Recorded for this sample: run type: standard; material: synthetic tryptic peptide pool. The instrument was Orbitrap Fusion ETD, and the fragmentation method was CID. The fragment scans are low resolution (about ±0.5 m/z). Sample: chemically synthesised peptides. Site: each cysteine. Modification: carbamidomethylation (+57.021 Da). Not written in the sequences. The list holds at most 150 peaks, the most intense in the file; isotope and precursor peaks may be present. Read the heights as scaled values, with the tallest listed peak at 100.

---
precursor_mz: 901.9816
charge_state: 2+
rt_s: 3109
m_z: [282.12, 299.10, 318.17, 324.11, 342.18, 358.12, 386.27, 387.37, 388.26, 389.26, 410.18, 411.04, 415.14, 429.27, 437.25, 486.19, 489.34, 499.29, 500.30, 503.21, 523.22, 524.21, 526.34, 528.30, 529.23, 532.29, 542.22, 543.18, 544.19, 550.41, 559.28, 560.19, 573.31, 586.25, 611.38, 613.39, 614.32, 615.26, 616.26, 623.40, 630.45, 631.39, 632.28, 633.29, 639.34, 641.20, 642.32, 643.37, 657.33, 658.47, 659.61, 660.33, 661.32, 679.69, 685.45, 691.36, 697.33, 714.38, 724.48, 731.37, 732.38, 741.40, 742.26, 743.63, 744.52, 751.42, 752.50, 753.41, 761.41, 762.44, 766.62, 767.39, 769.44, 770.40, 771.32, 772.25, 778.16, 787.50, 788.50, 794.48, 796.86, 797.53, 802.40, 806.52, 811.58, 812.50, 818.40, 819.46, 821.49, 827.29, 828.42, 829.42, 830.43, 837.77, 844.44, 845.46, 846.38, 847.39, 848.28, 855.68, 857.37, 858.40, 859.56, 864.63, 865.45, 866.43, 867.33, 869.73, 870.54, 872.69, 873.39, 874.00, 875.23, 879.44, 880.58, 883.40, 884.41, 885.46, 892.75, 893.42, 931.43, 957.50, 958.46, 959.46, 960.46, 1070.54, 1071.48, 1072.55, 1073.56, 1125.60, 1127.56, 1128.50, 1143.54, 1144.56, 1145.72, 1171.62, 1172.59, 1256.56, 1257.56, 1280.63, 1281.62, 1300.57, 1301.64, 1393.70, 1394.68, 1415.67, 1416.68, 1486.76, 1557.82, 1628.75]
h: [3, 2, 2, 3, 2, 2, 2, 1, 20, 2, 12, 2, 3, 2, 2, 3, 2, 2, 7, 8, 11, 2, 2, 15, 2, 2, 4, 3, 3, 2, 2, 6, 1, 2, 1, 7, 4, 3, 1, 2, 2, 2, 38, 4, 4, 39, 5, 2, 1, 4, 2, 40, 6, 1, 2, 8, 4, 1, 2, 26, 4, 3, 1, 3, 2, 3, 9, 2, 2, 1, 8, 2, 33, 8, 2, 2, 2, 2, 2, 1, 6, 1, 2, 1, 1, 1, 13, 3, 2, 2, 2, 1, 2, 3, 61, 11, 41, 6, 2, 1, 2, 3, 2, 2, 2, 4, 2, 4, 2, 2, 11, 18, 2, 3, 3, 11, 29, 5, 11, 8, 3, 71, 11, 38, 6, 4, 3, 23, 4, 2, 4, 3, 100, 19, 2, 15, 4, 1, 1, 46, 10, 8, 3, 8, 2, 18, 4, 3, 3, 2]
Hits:
  (-17.03)-QVAQLHWILVEDAAAR, probability 0.99
PTMs: cyclisation to pyroglutamate on the N-terminus
Calculated monoisotopic mass: 1801.9475 Da
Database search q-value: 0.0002
Stretches of unproven order: Q1-V2
Interpreted peaks:
* 282.12 = b_3
* 388.26 = y_4
* 389.26 = y_4 isotope
* 410.18 = b_4
* 411.04 = b_4 isotope
* 486.19 = y_5-NH3
* 503.21 = y_5
* 523.22 = b_5
* 524.21 = b_5 isotope
* 632.28 = y_6
* 633.29 = y_6 isotope
* 641.20 = y_11++
* 660.33 = b_6
* 661.32 = b_6 isotope
* 697.33 = y_12++
* 731.37 = y_7
* 732.38 = y_7 isotope
* 752.50 = y_13-H2O++
* 761.41 = y_13++
* 796.86 = y_14++
* 818.40 = a_7
* 844.44 = y_8
* 845.46 = y_8 isotope
* 846.38 = b_7
* 847.39 = b_7 isotope
* 892.75 = p-H2O++
* 931.43 = a_8
* 957.50 = y_9
* 958.46 = y_9 isotope
* 959.46 = b_8
* 960.46 = b_8 isotope
* 1072.55 = b_9
* 1073.56 = b_9 isotope
* 1143.54 = y_10
* 1144.56 = y_10 isotope
* 1171.62 = b_10
* 1172.59 = b_10 isotope
* 1280.63 = y_11
* 1281.62 = y_11 isotope
* 1300.57 = b_11
* 1301.64 = b_11 isotope
* 1393.70 = y_12
* 1394.68 = y_12 isotope
* 1415.67 = b_12
* 1416.68 = b_12 isotope
* 1486.76 = b_13
* 1557.82 = b_14
* 1628.75 = b_15